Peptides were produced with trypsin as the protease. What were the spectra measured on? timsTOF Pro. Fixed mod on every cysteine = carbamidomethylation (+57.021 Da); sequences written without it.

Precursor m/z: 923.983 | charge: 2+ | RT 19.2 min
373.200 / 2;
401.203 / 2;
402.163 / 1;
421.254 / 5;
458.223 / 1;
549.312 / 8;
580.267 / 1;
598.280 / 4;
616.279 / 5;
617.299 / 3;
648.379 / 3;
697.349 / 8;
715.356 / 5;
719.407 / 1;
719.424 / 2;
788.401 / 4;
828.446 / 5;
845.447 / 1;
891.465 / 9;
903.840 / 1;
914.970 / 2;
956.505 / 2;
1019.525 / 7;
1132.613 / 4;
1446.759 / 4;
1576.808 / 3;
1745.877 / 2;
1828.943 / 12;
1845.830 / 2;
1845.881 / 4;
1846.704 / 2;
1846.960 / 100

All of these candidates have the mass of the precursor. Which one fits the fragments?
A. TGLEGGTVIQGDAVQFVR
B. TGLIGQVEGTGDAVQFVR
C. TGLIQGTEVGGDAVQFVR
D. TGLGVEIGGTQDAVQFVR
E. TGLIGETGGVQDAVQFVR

TGLEGGTVIQGDAVQFVR, option A.

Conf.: 99%
Ions assigned: 421.254 -> y3 +FVR | 549.312 -> y4 +Q | 648.379 -> y5 +V | 719.424 -> y6 +A | 891.465 -> y8 +GD | 1019.525 -> y9 +Q | 1132.613 -> y10 +I | 1446.759 -> y14 | 788.401 -> y15++ +E | 401.203 -> b4 | 458.223 -> b5 +G | 715.356 -> b8 +GTV | 828.446 -> b9 +I | 956.505 -> b10 +Q | 598.280 -> b7-H2O | 697.349 -> b8-H2O | 914.970 -> parent-H2O++ | 1846.960 -> parent